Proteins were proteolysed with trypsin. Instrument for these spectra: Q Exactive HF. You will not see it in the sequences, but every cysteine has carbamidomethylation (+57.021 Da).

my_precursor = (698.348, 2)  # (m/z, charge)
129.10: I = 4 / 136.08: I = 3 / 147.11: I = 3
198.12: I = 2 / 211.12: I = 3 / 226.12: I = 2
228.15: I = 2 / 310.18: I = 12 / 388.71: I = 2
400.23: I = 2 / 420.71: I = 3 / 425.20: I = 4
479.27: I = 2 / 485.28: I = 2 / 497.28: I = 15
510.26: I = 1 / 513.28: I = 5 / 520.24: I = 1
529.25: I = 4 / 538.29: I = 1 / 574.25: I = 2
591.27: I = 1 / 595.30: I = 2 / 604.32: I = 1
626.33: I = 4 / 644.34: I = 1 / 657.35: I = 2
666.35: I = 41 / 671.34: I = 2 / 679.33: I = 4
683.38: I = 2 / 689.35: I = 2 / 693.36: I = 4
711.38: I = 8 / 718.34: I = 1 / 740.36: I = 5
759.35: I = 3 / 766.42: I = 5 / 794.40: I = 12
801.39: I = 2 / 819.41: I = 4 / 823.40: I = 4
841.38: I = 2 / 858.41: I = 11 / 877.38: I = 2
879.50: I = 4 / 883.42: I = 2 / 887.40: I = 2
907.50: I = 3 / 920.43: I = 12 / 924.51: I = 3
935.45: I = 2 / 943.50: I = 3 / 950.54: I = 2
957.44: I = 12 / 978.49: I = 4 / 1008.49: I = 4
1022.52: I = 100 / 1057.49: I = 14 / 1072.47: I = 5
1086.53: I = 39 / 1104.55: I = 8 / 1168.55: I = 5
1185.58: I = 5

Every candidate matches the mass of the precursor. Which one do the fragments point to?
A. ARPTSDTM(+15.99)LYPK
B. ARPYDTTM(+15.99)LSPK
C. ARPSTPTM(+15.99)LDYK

Option C.

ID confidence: almost certain
Peak labels:
y1-H2O	129.10
immonium Y	136.08
y1	147.11
b2-NH3	211.12
b2	228.15
y2	310.18
b8-H2O++	420.71
y3	425.20
a5	485.28
b5	513.28
y4	538.29
internal PTM(+15.99)LD	574.25
parent-CH4SO++	666.35
a7	683.38
parent-H2O++	689.35
b7-H2O	693.36
b7	711.38
b8-NH3	841.38
b8	858.41
y7	883.42
b9-CH4SO	907.50
b10-CH4SO	1022.52
b10	1086.53
y10	1168.55